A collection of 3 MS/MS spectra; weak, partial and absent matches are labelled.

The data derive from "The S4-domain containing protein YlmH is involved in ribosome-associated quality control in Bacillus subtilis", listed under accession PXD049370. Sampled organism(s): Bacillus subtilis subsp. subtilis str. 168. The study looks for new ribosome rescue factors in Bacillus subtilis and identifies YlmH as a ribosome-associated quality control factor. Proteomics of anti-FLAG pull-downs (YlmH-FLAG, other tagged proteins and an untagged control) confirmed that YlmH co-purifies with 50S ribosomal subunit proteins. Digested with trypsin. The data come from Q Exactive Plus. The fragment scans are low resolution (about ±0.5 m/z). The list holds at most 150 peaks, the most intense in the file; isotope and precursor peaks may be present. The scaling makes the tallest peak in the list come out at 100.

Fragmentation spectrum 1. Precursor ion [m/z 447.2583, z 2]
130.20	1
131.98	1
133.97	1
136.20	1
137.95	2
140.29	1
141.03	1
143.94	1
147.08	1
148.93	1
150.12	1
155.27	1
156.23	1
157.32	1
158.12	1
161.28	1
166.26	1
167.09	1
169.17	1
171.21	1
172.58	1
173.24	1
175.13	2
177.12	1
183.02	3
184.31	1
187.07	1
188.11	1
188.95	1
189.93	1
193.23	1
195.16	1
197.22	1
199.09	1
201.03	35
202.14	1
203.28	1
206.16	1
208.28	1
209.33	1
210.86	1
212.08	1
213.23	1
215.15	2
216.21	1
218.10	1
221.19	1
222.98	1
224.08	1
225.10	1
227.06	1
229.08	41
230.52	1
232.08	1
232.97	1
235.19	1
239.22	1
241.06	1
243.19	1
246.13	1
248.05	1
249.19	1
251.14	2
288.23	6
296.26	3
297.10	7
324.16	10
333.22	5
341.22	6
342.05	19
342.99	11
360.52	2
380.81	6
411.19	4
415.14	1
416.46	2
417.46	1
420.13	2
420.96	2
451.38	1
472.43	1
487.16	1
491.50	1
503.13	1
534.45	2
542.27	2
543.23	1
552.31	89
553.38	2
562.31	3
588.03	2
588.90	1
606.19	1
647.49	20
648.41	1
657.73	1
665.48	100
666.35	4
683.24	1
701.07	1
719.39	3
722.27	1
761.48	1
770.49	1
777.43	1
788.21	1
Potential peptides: {"DLLPNPPK": 0.65}
Peak identities: {"665.48": "y6", "552.31": "y5", "229.08": "b2", "201.03": "a2", "647.49": "y6-18", "342.05": "b3", "324.16": "b3-18 or y3-17", "341.22": "y3", "333.22": "y6^2", "411.19": "a4", "666.35": "y6 M+1", "719.39": "a7", "534.45": "y5-18", "648.41": "y6-18 M+1"}

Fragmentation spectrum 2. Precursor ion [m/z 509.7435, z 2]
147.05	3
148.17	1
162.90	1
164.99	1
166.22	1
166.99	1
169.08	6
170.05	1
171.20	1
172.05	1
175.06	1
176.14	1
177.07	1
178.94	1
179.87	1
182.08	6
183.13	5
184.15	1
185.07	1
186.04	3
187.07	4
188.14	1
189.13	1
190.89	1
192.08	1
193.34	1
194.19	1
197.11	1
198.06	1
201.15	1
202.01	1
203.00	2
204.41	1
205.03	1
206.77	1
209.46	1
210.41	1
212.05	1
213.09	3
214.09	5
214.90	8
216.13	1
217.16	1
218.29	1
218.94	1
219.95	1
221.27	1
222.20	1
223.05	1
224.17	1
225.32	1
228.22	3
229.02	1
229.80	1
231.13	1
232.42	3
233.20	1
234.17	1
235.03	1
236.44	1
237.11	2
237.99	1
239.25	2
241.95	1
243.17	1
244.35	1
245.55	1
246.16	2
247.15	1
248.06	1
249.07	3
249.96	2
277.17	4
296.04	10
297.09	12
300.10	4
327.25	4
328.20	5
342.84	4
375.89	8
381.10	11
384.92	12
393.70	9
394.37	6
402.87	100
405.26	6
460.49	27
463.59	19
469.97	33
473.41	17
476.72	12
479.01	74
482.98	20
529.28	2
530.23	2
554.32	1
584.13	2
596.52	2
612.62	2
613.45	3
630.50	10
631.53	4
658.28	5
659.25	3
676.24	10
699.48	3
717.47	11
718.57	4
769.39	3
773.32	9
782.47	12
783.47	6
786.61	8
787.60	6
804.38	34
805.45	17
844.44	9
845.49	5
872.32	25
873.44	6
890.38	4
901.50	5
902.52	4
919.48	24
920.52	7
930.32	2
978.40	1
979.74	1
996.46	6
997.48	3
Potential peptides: unknown

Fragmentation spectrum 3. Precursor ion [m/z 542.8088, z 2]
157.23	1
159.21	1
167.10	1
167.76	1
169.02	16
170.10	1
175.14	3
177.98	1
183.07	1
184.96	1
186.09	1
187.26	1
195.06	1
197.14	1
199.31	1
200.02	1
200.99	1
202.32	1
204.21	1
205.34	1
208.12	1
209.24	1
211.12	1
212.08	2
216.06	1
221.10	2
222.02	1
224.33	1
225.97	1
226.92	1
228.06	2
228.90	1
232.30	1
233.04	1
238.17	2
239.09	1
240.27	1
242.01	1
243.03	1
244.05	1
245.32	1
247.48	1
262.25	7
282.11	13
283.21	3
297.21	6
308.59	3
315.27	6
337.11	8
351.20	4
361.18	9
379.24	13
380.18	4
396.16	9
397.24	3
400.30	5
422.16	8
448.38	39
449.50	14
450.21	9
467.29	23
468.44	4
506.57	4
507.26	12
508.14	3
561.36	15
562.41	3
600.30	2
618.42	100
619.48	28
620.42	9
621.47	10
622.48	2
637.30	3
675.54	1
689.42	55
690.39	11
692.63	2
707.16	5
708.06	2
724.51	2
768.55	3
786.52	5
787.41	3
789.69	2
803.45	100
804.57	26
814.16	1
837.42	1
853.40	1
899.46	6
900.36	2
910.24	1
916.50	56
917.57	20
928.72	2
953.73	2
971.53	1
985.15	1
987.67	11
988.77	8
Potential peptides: unassigned